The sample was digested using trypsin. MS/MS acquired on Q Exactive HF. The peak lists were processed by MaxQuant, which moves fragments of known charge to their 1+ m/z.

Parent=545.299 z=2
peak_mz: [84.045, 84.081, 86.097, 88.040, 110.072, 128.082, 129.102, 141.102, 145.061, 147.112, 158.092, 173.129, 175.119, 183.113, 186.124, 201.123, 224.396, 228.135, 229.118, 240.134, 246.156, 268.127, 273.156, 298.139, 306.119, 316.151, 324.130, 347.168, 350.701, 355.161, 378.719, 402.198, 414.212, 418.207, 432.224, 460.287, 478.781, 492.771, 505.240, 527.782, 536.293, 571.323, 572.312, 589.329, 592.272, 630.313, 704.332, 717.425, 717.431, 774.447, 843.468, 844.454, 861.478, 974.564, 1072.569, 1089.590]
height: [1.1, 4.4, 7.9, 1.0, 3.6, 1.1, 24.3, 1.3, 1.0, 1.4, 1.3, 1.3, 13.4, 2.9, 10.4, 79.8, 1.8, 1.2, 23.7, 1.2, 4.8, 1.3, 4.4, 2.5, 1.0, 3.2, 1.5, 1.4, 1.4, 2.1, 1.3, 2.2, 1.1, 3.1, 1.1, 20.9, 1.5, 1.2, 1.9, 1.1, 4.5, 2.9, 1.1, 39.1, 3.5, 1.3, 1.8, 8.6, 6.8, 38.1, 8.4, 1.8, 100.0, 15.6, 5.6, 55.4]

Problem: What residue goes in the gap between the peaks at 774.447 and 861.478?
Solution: Gap of 87.031 observed, consistent with residue mass 87.032 for serine (S).

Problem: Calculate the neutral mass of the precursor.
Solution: With 1.00728 as the proton mass, (m/z − 1.00728) × 2 = 1088.583 Da.

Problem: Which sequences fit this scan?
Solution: DLSGKETIAR
Certainty: secure, 99%

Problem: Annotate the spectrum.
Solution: 175.119: y1 | 246.156: y2 | 460.287: y4 | 589.329: y5 | 717.425: y6 | 774.447: y7 | 861.478: y8 | 974.564: y9 | 229.118: b2 | 316.151: b3 | 630.313: b6 | 158.092: y1-NH3 | 571.323: y5-H2O | 350.701: y6-NH3++ | 378.719: y7-H2O++ | 843.468: y8-H2O | 478.781: y9-H2O++ | 298.139: b3-H2O | 355.161: b4-H2O | 414.212: b8-NH3++ | 88.040: a1 | 201.123: a2 | 536.293: p-H2O++ | 1089.590: p | 145.061: internal-SG | 186.124: internal-GK | 273.156: internal-SGK | 402.198: internal-SGKE | 84.045: E-H2O immonium | 84.081: K-NH3 immonium | 86.097: L/I immonium

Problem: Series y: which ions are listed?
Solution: y1, y2, y4, y5, y6, y7, y8 and y9.

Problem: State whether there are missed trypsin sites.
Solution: Cleavage was missed after K5, for a total of 1.

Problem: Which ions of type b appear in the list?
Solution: b2, b3 and b6.